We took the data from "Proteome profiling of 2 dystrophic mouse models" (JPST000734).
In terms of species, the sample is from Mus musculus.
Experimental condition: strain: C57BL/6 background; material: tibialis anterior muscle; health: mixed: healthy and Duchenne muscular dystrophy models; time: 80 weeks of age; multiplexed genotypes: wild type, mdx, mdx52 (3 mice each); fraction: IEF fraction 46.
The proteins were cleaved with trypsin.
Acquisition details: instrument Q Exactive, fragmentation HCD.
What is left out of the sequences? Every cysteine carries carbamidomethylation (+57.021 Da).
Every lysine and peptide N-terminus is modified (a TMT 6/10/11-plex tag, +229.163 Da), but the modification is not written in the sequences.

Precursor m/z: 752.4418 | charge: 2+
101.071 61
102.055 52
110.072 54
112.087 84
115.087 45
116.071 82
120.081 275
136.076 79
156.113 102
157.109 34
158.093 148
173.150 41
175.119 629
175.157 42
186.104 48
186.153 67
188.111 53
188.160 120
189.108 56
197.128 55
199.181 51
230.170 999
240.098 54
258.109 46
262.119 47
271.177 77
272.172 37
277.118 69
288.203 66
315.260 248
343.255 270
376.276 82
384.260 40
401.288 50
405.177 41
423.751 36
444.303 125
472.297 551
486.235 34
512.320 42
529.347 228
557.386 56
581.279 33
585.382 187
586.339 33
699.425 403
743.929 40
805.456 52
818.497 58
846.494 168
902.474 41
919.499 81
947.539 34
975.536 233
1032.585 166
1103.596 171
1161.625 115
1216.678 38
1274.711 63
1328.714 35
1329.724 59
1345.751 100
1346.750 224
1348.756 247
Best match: LEINFEQLLR
Match probability: 99%
PTMs: only the fixed ones; Elemental formula: C66[13C]4H115N16[15N]O19; Mass error: +2.0 ppm; Backbone bonds with an ion: 9 of 9; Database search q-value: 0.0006; Protein match: Nexilin (Nexn, Q7TPW1); Measured neutral mass: 1502.869 Da
Ions assigned:
230.170,cleaved tag
175.119,y1
472.297,b2
699.425,b4
120.081,immonium F
343.255,b1
315.260,a1
975.536,b6
529.347,y4
585.382,b3
1103.596,b7
846.494,b5
1032.585,y8
158.093,y1-17
444.303,a2
1161.625,y9
112.087,immonium R-17
919.499,y7
271.177,y2-17
277.118,internal FE
288.203,y2
101.071,immonium Q
818.497,a5
557.386,a3
240.098,internal EQ-18
102.055,immonium E
805.456,y6
401.288,y3
262.119,internal NF
258.109,internal EQ
512.320,y4-17
902.474,y7-17
405.177,internal FEQ
743.929,prec-17(2+)
384.260,y3-17
1216.678,b8
157.109,y1-18
947.539,a6